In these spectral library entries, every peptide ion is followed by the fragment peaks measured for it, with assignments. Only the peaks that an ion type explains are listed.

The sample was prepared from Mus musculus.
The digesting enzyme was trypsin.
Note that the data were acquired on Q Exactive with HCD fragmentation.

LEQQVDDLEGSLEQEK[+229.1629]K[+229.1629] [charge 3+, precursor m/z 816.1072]
101.071 (40) = imm(Q)
102.055 (5) = imm(E)
183.113 (10) = internal SL-H2O
201.124 (5) = internal SL
215.139 (52) = a2
230.170 (100) = intact tag
240.098 (70) = internal EQ-H2O
243.134 (32) = b2
257.124 (27) = internal QQ
258.109 (12) = internal EQ
330.130 (13) = internal VDD
367.271 (23) = y2++
371.193 (16) = b3
376.276 (58) = y1
431.793 (8) = y3++
487.309 (8) = y4-NH3++
495.823 (21) = y4++
560.343 (15) = y5++
616.885 (16) = y6++
660.399 (12) = y7++
660.903 (12) = y7++ M+1
688.911 (67) = y8++
733.532 (9) = y2
744.430 (14) = y9-H2O++
753.434 (15) = y9++
753.932 (17) = y9++ M+1
809.975 (31) = y10++
867.488 (17) = y11++
915.997 (4) = y12-H2O++
925.000 (25) = y12++
974.534 (10) = y13++
990.635 (9) = y4
1030.050 (7) = y14-NH3++
1119.682 (9) = y5
Estimated confidence: 0.99